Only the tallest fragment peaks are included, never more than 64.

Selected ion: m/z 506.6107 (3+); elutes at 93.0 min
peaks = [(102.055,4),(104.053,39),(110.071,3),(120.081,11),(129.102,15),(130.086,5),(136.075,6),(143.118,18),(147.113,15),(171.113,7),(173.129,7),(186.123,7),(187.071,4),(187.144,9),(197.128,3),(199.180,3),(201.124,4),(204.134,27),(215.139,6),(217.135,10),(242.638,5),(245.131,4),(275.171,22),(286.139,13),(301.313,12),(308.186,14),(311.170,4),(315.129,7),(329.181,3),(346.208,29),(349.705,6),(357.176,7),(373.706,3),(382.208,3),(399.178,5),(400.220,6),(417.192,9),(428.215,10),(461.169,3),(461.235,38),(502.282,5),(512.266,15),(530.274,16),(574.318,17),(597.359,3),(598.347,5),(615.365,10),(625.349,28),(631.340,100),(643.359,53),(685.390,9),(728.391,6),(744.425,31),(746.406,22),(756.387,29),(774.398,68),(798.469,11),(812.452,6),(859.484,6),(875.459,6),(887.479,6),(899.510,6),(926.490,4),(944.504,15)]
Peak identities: {"a1": 102.055, "immonium M": 104.053, "y1-H2O": 129.102, "y1-NH3": 130.086, "int. LG-CO": 143.118, "y1": 147.113, "int. LG": 171.113, "y2-H2O": 186.123, "int. DA": 187.071, "y2": 204.134, "int. LM-CO": 217.135, "int. LM": 245.131, "y3": 275.171, "int. GLD": 286.139, "int. DAAG": 315.129, "y4-NH3": 329.181, "y4": 346.208, "int. GLDA": 357.176, "b3-H2O": 399.178, "b3": 417.192, "y5": 461.235, "a4": 502.282, "b4-H2O": 512.266, "b4": 530.274, "y6": 574.318, "a5": 615.365, "b5-H2O": 625.349, "y7": 631.340, "b5": 643.359, "y8": 744.425, "a6": 746.406, "b6-H2O": 756.387, "b6": 774.398, "a7": 859.484, "y9": 875.459, "b7": 887.479, "b8-H2O": 926.490, "b8": 944.504}
Possible sequences:
#1 EMRILMLGLDAAGK [0.99]
Modified residues: none | Elemental formula: C65H116N18O19S2 | Theoretical neutral mass: 1516.8106 Da | Precursor error: -0.2 ppm | Backbone bonds with an ion: 11 of 13 | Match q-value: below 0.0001 | Protein: ADP-ribosylation factor 6 (Arf6, P62331) | Species: Mus musculus | Precursor neutral mass: 1516.810 Da

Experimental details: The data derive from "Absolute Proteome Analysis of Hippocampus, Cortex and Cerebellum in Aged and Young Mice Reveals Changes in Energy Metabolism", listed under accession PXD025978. Organism(s): Mus musculus. The sample: strain: C57BL/10J; extract: SDS lysate, MED FASP LysC and trypsin digest. Proteins were proteolysed with trypsin. Which instrument and fragmentation? Q Exactive HF and HCD.